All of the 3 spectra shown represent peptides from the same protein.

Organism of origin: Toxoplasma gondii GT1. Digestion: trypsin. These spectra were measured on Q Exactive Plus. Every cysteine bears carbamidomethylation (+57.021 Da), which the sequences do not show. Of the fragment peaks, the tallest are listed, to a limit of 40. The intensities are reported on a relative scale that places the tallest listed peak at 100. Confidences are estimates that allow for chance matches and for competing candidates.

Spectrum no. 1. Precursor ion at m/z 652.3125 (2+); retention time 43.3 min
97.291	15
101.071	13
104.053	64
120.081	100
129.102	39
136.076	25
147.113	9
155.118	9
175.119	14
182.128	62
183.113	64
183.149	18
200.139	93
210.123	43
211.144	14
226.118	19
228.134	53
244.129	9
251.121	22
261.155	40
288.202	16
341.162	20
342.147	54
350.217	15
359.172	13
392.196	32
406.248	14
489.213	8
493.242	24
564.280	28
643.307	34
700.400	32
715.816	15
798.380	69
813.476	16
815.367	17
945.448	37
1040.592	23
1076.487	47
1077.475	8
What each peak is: 147.113 [y1 +K]; 261.155 [y2 +N]; 392.196 [y3 +M]; 493.242 [y4 +T]; 564.280 [y5 +A]; 798.380 [y7 +FS]; 945.448 [y8 +F]; 1076.487 [y9 +M]; 228.134 [b2 +QV]; 359.172 [b3 +M]; 129.102 [y1-H2O]; 244.129 [y2-NH3]; 210.123 [b2-H2O]; 341.162 [b3-H2O]; 342.147 [b3-NH3]; 489.213 [b4-NH3]; 101.071 [a1]; 200.139 [a2]; 643.307 [precursor-H2O++]; 104.053 [imm. M]; 120.081 [imm. F]
Suggested sequence: QVMFFSATMNK
Confidence: very strong, 99%

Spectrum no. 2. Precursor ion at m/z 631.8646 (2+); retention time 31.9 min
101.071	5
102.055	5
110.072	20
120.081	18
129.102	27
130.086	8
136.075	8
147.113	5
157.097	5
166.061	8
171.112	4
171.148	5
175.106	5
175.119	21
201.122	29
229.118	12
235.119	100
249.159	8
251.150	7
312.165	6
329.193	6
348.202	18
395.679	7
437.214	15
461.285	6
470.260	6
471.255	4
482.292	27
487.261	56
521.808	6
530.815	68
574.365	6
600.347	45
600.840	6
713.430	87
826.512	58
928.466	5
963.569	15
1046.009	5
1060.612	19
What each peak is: 175.119 [y1 +R]; 329.193 [y3 +PG]; 487.261 [y5 +GT]; 600.347 [y6 +I]; 713.430 [y7 +L]; 826.512 [y8 +I]; 963.569 [y9 +H]; 482.292 [y9++]; 1060.612 [y10 +P]; 530.815 [y10++]; 437.214 [b4]; 312.165 [y3-NH3]; 521.808 [y10-H2O++]; 175.106 [a2]; 171.112 [internal IG]; 235.119 [internal PH]; 251.150 [internal HI]; 348.202 [internal PHI]; 461.285 [internal PHIL]; 110.072 [imm. H]
Suggested sequence: TTPHILIGTPGR
Confidence: very strong, 99%

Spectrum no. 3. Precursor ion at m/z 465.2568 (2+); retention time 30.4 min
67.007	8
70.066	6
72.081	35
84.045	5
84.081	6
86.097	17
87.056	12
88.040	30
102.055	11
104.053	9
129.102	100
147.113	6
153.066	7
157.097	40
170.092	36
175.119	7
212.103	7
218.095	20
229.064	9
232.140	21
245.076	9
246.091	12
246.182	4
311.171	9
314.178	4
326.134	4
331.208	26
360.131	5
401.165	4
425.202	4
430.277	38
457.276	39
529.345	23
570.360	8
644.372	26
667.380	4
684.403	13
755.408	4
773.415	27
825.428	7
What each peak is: 175.119 [y1 +R]; 232.140 [y2 +G]; 331.208 [y3 +V]; 430.277 [y4 +V]; 529.345 [y5 +V]; 644.372 [y6 +D]; 773.415 [y7 +E]; 157.097 [b2 +GV]; 401.165 [b4 +ED]; 314.178 [y3-NH3]; 129.102 [a2]; 245.076 [internal ED]; 72.081 [imm. V]; 84.045 [imm. E-H2O]; 88.040 [imm. D]; 102.055 [imm. E]
Suggested sequence: GVEDVVVGR
Confidence: very strong, 99%
Probable second peptide in the scan: NMNLPNVK, 2+, precursor 465.25. Ions: 147.113 [y1]; 246.091 [b2]; 246.182 [y2]; 360.131 [b3]; 457.276 [y4]; 570.360 [y5]; 684.403 [y6]

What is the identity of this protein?
RNA helicase (TGGT1_216860, A0A125YNR1).

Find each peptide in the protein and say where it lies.
GVEDVVVGR (27-35), TTPHILIGTPGR (172-183), QVMFFSATMNK (231-241).

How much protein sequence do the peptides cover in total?
They cover 7% of the protein, 32 of its 434 residues.